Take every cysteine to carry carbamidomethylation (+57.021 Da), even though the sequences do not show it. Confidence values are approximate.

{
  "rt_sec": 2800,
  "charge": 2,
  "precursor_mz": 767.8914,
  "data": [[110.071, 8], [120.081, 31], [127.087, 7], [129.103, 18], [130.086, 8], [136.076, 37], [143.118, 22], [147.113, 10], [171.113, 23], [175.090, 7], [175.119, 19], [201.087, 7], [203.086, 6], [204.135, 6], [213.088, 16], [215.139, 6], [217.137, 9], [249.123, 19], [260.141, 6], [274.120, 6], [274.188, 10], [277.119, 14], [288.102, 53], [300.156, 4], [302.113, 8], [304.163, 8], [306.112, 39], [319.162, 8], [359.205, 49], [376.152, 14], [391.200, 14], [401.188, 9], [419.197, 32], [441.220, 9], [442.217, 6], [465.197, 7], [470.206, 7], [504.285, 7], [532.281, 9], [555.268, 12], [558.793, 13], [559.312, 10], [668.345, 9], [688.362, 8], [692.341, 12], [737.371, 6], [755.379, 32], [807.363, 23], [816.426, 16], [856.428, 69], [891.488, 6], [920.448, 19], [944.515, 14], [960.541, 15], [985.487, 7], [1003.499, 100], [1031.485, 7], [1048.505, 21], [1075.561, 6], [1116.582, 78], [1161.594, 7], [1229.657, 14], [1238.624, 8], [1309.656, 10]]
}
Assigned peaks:
175.119  y1
304.163  y2
441.220  y3
555.268  y4
668.345  y5
755.379  y6
856.428  y7
1003.499  y8
1116.582  y9
558.793  y9^2
1229.657  y10
306.112  b3
419.197  b4
532.281  b5
737.371  y6-18
985.487  y8-18
288.102  b3-18
401.188  b4-18
391.200  a4
504.285  a5
249.123  internal-FT
110.071  imm. H
120.081  imm. F
First choice: SSMILFTSLNHER
Estimated confidence: 0.99
Other possibilities: none close
Monoisotopic mass: 1533.7610 Da
Precursor mass error: +4.7 ppm
Taxon: Homo sapiens
Measured neutral mass: 1533.768 Da
Order taken from the database: S1-M3

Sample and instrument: The analysed material came from Homo sapiens. The fragments were produced by HCD.